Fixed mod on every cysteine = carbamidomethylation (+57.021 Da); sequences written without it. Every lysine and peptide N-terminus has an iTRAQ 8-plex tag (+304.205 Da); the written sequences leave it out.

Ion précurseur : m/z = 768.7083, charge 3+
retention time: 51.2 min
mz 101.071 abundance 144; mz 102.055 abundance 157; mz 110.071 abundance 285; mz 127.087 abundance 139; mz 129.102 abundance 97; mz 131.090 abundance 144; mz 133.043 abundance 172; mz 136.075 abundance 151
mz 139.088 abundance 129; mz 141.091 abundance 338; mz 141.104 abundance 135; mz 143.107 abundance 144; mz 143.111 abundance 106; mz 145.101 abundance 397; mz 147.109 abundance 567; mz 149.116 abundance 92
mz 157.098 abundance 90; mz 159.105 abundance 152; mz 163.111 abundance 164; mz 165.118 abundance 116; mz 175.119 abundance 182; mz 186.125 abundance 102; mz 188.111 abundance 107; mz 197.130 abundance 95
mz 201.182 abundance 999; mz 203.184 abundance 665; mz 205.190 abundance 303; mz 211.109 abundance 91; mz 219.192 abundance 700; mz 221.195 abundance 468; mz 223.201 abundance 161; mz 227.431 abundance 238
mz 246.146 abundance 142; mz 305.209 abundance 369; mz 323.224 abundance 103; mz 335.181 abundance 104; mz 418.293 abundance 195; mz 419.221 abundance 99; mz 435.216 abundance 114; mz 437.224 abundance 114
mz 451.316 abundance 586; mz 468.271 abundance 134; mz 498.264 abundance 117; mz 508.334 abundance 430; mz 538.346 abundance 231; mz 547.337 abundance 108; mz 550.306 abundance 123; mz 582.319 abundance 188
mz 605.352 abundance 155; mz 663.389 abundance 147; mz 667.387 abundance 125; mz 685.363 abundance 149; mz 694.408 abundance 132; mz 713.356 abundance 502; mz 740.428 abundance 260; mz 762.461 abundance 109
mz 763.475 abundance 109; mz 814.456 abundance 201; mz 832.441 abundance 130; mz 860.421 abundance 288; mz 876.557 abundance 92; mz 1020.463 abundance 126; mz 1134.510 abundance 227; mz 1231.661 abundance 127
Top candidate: YGGMFCNVEGAFESK 99%
Modified residues: only the fixed ones; Bond coverage: 10 of 14; Stretches of unproven order: V8-A11
Ion assignments: 102.055 -> immonium E; 133.043 -> immonium C(cam); 136.075 -> immonium Y; 305.209 -> cleaved tag; 451.316 -> y_1; 468.271 -> b_1; 538.346 -> y_2; 582.319 -> b_3; 667.387 -> y_3; 685.363 -> a_4; 713.356 -> b_4; 814.456 -> y_4; 860.421 -> b_5; 1020.463 -> b_6; 1134.510 -> b_7

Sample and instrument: Biological source: Capra hircus. Peptides were generated by digestion with trypsin. The mass spectrometer used for acquisition was Q Exactive HF.